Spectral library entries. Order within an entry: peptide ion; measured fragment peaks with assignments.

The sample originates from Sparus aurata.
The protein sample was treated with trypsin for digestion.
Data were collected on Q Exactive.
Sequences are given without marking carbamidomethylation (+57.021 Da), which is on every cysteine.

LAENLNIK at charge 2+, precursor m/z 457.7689
[69.569, 3]
[70.066, 12]
[70.758, 3]
[72.081, 27]
[84.045, 9] imm(E-H2O)
[84.081, 14] imm(K-NH3)
[85.713, 3]
[86.097, 100] imm(L/I)
[86.467, 3]
[87.055, 4] imm(N)
[87.356, 3]
[92.187, 3]
[92.486, 7]
[99.116, 3]
[101.071, 3]
[101.092, 3]
[102.055, 6] imm(E)
[104.432, 3]
[104.490, 3]
[112.688, 3]
[120.081, 8]
[127.970, 3]
[129.102, 12] y1-H2O
[130.086, 12] y1-NH3
[133.636, 4]
[143.118, 4]
[147.112, 18] y1
[157.133, 19] a2
[165.575, 3]
[171.076, 18]
[173.092, 6]
[185.128, 10] b2
[185.164, 10]
[196.560, 4]
[201.087, 4]
[213.086, 5]
[213.159, 6]
[219.079, 11]
[226.082, 4]
[228.133, 5]
[244.092, 6]
[244.165, 12] y4^2
[249.123, 7]
[260.197, 6] y2
[262.140, 4]
[288.896, 3]
[294.144, 6]
[340.173, 4]
[374.238, 7] y3
[387.585, 3]
[390.680, 3]
[416.286, 5]
[442.254, 4]
[468.606, 3]
[487.322, 4] y4
[517.966, 4]
[528.469, 3]
[538.296, 4]
[586.391, 6]
[601.365, 3] y5
[667.288, 4]
[702.304, 4]
[730.405, 3] y6
[787.753, 4]
Confidence: 99%